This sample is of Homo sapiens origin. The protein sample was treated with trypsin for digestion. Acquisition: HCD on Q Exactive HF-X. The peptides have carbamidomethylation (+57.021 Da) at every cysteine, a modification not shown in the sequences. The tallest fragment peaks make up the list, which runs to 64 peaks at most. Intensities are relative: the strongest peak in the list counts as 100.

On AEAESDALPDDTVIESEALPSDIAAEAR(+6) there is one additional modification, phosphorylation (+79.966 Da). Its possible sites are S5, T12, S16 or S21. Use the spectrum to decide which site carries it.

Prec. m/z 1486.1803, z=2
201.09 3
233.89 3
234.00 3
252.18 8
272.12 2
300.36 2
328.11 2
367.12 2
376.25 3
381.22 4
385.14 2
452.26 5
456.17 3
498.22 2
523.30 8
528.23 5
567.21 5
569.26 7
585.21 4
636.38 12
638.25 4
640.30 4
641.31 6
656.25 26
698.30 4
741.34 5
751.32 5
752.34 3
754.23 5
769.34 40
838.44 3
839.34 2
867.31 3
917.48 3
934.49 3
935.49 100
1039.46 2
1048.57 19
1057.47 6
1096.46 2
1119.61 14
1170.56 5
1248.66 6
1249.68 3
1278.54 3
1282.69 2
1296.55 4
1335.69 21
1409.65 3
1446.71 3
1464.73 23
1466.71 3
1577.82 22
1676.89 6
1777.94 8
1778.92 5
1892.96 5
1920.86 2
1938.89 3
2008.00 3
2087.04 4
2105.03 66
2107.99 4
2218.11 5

Modification at S5 explains b7 at 754.23, y17 at 1777.94 and y20 at 2105.03; modification at T12 does not. The site that agrees with y14 at 1464.73, y15 at 1577.82 and y20 at 2105.03 is S5 and not S16. Looking at y9 at 935.49, y14 at 1464.73 and y20 at 2105.03, the match is with S5, not with S21. Site assignment: S5 (AEAES(ph)DALPDDTVIESEALPSDIAAEAR(+6)).

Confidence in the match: very strong, 99%
Peaks accounted for: 252.18 -> y2 | 381.22 -> y3 | 452.26 -> y4 | 523.30 -> y5 | 636.38 -> y6 | 838.44 -> y8 | 935.49 -> y9 | 1048.57 -> y10 | 1119.61 -> y11 | 1248.66 -> y12 | 1335.69 -> y13 | 1464.73 -> y14 | 1577.82 -> y15 | 1676.89 -> y16 | 1777.94 -> y17 | 1892.96 -> y18 | 2008.00 -> y19 | 2105.03 -> y20 | 2218.11 -> y21 | 201.09 -> b2 | 272.12 -> b3 | 754.23 -> b7 | 867.31 -> b8 | 917.48 -> y9-H2O | 1446.71 -> y14-H2O | 2087.04 -> y20-H2O | 585.21 -> b6-H3PO4 | 656.25 -> b7-H3PO4 | 769.34 -> b8-H3PO4 | 1096.46 -> b11-H3PO4 | 1296.55 -> b13-H3PO4 | 1409.65 -> b14-H3PO4 | 1938.89 -> b19-H3PO4 | 328.11 -> int PDD | 528.23 -> int PDDTV | 641.31 -> int PDDTVI